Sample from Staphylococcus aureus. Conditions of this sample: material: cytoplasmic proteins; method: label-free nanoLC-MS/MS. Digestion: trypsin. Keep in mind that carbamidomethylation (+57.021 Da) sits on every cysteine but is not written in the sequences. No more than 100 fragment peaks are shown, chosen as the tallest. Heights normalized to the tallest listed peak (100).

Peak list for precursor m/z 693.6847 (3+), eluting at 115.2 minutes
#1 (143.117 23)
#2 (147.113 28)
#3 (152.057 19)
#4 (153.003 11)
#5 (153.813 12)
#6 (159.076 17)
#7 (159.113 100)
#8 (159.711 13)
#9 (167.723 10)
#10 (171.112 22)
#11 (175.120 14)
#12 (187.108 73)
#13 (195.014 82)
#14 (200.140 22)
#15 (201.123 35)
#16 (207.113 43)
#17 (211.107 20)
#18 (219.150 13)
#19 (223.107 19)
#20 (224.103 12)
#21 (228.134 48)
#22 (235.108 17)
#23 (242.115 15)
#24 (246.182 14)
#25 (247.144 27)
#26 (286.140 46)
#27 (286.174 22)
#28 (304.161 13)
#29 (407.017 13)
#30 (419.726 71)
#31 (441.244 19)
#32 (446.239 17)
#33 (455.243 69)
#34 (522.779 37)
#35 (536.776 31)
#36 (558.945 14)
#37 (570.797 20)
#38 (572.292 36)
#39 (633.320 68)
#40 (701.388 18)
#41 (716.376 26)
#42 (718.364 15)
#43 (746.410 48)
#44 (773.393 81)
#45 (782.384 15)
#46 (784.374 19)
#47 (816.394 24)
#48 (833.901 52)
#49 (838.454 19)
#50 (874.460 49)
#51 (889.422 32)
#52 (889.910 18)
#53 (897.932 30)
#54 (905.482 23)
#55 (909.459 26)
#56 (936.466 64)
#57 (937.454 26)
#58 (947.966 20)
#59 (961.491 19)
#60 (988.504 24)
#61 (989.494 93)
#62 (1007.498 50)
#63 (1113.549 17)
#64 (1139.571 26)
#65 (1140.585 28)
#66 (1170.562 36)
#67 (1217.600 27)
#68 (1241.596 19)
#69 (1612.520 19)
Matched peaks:
* 147.113 = y1
* 159.076 = b2
* 159.113 = y3 2+
* 242.115 = b3-H2O
* 246.182 = y2
* 419.726 = b8 2+
* 446.239 = b9-H2O 2+
* 455.243 = b9 2+
* 536.776 = b10 2+
* 572.292 = b11 2+
* 701.388 = b7
* 716.376 = y7
* 773.393 = y8
* 816.394 = b16 2+
* 936.466 = y9
* 1007.498 = y10
* 1170.562 = y11
* 1241.596 = y12
Peptide candidates:
1. GTTEKIAHAYAYGGPNMAVK - 0.99
Modifications: none | Formula: C92H143N25O28S | Error: +3.2 ppm | Matched intensity: 33% | Backbone bonds with an ion: 12 of 19 | Order taken from the database: G1-T2, T3-A7, G14-N16